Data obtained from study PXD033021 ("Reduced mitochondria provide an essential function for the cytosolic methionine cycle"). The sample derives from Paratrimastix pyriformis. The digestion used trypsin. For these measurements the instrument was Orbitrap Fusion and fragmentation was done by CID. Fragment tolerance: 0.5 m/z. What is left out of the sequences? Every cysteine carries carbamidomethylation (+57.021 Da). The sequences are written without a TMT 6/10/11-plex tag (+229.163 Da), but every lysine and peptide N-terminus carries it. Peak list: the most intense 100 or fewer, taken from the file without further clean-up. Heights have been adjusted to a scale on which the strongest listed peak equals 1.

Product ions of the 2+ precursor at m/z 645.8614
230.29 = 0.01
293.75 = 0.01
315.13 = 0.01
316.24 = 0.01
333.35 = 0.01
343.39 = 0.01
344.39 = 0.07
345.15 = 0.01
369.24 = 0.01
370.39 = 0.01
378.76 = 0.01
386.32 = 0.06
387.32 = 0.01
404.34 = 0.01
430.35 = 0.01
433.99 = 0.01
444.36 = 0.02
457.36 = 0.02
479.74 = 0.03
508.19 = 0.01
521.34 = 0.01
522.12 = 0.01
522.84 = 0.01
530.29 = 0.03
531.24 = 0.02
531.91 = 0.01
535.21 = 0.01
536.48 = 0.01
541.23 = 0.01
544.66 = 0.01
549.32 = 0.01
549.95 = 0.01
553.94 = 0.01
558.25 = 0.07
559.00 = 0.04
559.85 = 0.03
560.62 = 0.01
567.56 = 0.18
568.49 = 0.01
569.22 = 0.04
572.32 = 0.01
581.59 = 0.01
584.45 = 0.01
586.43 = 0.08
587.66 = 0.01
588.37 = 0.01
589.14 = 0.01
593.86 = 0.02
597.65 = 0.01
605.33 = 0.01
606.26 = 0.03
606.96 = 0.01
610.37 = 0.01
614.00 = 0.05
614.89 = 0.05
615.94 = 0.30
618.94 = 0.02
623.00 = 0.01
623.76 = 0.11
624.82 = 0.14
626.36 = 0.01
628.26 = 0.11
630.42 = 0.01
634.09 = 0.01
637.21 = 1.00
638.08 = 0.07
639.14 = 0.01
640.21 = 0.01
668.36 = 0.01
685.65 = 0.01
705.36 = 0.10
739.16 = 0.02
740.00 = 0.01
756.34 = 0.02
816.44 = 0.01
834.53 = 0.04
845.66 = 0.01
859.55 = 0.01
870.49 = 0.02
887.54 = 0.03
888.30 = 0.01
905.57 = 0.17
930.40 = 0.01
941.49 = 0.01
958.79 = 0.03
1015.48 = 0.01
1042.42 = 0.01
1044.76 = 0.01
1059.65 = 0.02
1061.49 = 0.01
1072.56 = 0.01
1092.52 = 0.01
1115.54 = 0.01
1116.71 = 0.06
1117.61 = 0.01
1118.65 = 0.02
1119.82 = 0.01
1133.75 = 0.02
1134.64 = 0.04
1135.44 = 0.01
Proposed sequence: RAEVAMATGR, confident
Calculated mass: 1289.7077 Da; Precursor mass error: +0.4 ppm; Explained intensity: 45%; Cleavages seen: 6 of 9; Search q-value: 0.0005; Source protein: Dynein regulatory complex subunit 3 (PAPYR_6008, A0ABQ8UGE3); Protein's organism: Paratrimastix pyriformis; Measured neutral mass: 1289.708 Da
Ions assigned:
  637.21 p-H2O(2+)
  905.57 y9
  705.36 y7
  586.43 b3
  344.39 y7-H2O(2+)
  1116.71 b9
  834.53 y8
  559.00 b9(2+)
  958.79 b7
  606.26 y6
  870.49 b6-NH3
  457.36 b2
  1117.61 b9 iso1